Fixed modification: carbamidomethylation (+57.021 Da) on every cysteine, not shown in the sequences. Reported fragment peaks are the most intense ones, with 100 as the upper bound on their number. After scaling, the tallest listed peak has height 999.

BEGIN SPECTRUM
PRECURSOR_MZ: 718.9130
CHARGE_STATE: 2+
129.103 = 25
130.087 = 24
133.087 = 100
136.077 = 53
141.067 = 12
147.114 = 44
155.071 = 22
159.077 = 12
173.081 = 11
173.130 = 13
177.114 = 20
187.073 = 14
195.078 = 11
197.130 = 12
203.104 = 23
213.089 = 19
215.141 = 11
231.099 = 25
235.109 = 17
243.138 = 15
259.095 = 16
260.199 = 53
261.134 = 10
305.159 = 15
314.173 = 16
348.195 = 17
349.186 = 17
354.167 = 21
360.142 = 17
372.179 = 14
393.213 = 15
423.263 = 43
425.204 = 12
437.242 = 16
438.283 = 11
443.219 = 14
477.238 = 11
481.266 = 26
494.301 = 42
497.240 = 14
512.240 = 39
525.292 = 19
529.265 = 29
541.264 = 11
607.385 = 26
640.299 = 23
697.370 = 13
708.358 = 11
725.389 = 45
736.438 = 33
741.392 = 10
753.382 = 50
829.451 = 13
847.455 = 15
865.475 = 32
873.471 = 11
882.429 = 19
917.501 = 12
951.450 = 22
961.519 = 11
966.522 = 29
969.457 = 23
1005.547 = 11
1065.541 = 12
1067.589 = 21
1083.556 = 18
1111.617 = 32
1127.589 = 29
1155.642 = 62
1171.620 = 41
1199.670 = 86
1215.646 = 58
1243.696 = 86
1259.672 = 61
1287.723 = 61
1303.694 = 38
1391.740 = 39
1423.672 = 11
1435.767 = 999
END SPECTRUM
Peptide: ELASQIHRELIK
Probability correct: 90%
Monoisotopic mass: 1435.8147 Da
Explained intensity: 9%
Backbone bonds with an ion: 5 of 11
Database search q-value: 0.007
Order taken from the database: E1-L2, S4-Q5, I6-L10
Fragment annotation: 129.10: y(1)-H2O, 130.09: y(1)-NH3, 147.11: y(1), 215.14: a(2), 243.14: b(2), 260.20: y(2), 314.17: b(3), 512.24: b(5)-NH3, 529.27: b(5), 917.50: b(8)-H2O

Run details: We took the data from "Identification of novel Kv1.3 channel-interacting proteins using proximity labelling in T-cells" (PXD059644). The sample is from Homo sapiens. Proximity-labelling proteomics to find proteins interacting with the Kv1.3 potassium channel in Jurkat T cells. TurboID was fused to the N or C terminus of Kv1.3, or to a C-terminal fusion lacking the PDZ-binding motif, and stably expressed. Biotinylated proteins (streptavidin pull-down) and whole-cell proteomes were compared with untransduced control cells (n=3 per group). Sample conditions: strain: Jurkat clone E6-1; material: cells; medium: RPMI-1640 with 10% FBS. The peptides result from digestion with trypsin. Acquisition instrument: Q Exactive. Fragment peaks have been charge-reduced to 1+ wherever their charge could be determined.